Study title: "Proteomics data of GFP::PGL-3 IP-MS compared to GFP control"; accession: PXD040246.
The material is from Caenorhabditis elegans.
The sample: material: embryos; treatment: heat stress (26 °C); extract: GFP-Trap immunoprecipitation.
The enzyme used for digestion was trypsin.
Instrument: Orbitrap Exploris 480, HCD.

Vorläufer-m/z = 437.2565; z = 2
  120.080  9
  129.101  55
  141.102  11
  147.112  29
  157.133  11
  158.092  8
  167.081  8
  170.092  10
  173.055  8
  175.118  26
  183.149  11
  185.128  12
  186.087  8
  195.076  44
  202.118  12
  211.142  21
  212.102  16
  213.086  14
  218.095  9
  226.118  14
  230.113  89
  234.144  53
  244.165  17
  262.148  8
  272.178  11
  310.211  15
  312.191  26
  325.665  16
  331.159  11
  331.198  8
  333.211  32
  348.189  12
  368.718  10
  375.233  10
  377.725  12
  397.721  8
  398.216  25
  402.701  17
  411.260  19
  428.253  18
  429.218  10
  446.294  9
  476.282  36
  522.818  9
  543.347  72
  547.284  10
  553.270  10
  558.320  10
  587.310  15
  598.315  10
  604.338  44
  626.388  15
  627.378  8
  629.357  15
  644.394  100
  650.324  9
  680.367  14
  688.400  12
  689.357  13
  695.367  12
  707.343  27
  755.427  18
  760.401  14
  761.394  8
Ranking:
* TQTPLVSK	99%
Modified residues: none; Calculated mass: 872.4967 Da; Bond coverage: 6 of 7; Protein match: Nuclear pore complex protein 14 (npp-14, Q17602); Position in protein: 956-963; Species: Caenorhabditis elegans
Ion assignments:
ion	m/z
y1	147.112
y2	234.144
y3	333.211
y4	446.294
y5	543.347
y5 2+	272.178
y6	644.394
b2	230.113
b3	331.159
y1-H2O	129.101
y6-H2O	626.388
y7-NH3	755.427
y7-H2O 2+	377.725
b2-H2O	212.102
b2-NH3	213.086
a2	202.118
prec-H2O 2+	428.253
internal-PL-CO	183.149
internal-PL	211.142
internal-PLV	310.211
internal-TPL	312.191
internal-TPLV	411.260